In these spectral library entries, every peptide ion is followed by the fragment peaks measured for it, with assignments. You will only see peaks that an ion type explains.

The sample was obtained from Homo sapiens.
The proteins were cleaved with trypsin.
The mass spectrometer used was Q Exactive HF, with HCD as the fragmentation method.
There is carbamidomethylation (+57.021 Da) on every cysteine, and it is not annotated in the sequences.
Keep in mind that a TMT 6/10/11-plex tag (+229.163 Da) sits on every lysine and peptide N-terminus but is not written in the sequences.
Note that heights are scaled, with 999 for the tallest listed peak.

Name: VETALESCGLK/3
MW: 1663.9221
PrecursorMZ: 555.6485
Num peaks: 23
133.043 93 Imm-C(cam)
218.059 38 internal-CG
230.170 554 tag ion
243.134 40 internal-LE
301.244 62 a1
329.238 120 b1
376.276 999 y1
430.287 36 a2
458.281 190 b2
489.360 420 y2
531.335 50 a3
541.318 98 b3-H2O
546.382 468 y3
559.329 399 b3
602.371 151 a4
612.356 101 b4-H2O
630.366 865 b4
706.412 109 y4
715.454 61 a5
743.450 304 b5
793.444 91 y5
872.492 109 b6
941.515 39 b7-H2O
Estimated confidence: secure, 99%

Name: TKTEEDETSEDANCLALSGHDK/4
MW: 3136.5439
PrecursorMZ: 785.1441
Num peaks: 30
110.072 365 Imm-H
133.043 245 Imm-C(cam)
185.127 106 internal-LA
217.082 84 internal-SE
230.170 885 tag ion
314.684 225 y3++
331.217 81 b1
343.195 85 y4++
376.275 824 y1
386.711 90 y5++
459.786 109 b4++
491.302 378 y2
524.307 123 b5++
581.821 522 b6++
628.361 128 y3
646.342 410 b7++
685.382 260 y4
687.861 85 b8-H2O++
696.867 253 b8++
731.376 111 b9-H2O++
740.382 172 b9++
772.415 464 y5
795.898 102 b10-H2O++
804.903 247 b10++
853.411 103 b11-H2O++
862.417 999 b11++
885.498 232 y6
897.936 354 b12++
954.956 237 b13++
956.535 229 y7
Estimated confidence: secure, 99%

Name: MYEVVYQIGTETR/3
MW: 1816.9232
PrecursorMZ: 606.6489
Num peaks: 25
136.076 947 Imm-Y
158.093 85 y1-NH3
175.119 139 y1
230.170 321 tag ion
259.140 72 y2-NH3
276.167 289 y2
292.129 105 internal-YQ
333.216 57 a1
361.211 181 b1
496.279 48 a2
506.257 49 y4
524.274 201 b2
545.267 36 y5-H2O
546.252 30 y5-NH3
563.279 368 y5
625.322 166 a3
653.317 999 b3
676.362 268 y6
724.390 128 a4
752.385 685 b4
787.394 85 y7-NH3
804.421 89 y7
823.459 56 a5
851.454 329 b5
967.484 99 y8
Estimated confidence: secure, 99%

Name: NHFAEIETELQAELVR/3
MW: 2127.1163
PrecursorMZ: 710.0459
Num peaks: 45
110.072 142 Imm-H
120.081 999 Imm-F
158.093 77 y1-NH3
175.119 349 y1
200.103 52 internal-QA
201.087 143 internal-AE
203.103 56 internal-ET-CO
213.087 95 internal-ET-H2O
215.139 95 internal-EI-CO
219.113 58 internal-FA
225.123 67 internal-EI-H2O
230.170 282 tag ion
231.098 73 internal-ET
241.139 168 b2++
242.150 54 internal-LQ
243.134 98 internal-EI
257.161 62 y2-NH3
274.187 61 y2
314.171 77 internal-AEI
314.674 380 b3++
329.145 60 internal-QAE
344.213 256 b1
350.192 367 b4++
387.271 123 y3
414.714 555 b5++
442.229 54 internal-ELQA
453.277 180 a2
471.256 73 b6++
481.272 928 b2
516.314 66 y4
577.295 52 b8-H2O++
587.351 213 y5
600.345 82 a3
628.341 248 b3
697.398 47 y6-H2O
698.381 79 y6-NH3
699.378 216 b4
715.409 189 y6
800.426 81 a5
828.421 294 b5
828.492 220 y7
957.537 96 y8
1058.584 158 y9
1169.616 49 y10-H2O
1187.625 86 y10
Estimated confidence: secure, 99%